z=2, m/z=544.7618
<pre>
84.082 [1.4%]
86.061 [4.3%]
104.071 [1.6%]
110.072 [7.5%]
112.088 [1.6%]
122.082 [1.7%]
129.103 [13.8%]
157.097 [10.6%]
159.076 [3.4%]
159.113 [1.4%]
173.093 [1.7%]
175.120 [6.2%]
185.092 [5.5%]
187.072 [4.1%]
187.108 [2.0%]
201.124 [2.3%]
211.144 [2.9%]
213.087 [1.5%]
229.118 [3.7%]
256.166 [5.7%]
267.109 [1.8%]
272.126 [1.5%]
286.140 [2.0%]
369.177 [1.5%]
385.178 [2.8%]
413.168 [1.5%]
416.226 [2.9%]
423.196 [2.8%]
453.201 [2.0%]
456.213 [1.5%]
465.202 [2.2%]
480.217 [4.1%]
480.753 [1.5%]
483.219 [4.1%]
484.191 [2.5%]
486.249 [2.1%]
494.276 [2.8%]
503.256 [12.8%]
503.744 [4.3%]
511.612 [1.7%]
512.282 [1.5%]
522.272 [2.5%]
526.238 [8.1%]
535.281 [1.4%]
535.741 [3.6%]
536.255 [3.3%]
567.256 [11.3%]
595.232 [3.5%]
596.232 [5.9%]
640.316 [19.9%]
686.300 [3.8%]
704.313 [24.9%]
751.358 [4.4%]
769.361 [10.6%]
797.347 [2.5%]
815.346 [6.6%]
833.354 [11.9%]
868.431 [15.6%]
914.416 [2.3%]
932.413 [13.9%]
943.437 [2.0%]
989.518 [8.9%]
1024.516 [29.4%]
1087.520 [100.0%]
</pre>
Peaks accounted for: 175.120 y1, 423.196 y3, 480.217 y4, 567.256 y5, 704.313 y6, 833.354 y7, 932.413 y8, 157.097 b2, 256.166 b3, 522.272 b5, 914.416 b9, 416.226 y4-CH4SO, 503.256 y5-CH4SO, 640.316 y6-CH4SO, 686.300 y6-H2O, 769.361 y7-CH4SO, 815.346 y7-H2O, 868.431 y8-CH4SO, 129.103 a2, 494.276 a5, 536.255 p-NH3 2+, 110.072 imm H, 112.088 imm R-NH3
Candidate: GVVEHSGTM(+15.99)R [confident, 99%]
Modifications: oxidation on M9
Precursor mass error: +0.9 ppm
Share of listed intensity explained: 45%
Bond coverage: 7 of 9
Protein match: Ubiquitin carboxyl-terminal hydrolase 16 (USP16, Q9Y5T5)
Position in protein: 746-755
Protein's organism: Homo sapiens
Residues whose order the peaks leave open: G1-V2, T8-M9

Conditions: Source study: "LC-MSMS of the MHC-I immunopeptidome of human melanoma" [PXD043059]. In terms of species, the sample is from Homo sapiens. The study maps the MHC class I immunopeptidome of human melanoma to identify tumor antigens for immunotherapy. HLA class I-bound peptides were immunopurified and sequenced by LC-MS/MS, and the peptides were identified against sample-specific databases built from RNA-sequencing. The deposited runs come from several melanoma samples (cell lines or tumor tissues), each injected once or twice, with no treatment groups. Sample conditions: extract: MHC class I immunoprecipitated peptides. Protease digestion: not performed. The mass spectrometer used for acquisition was orbitrap.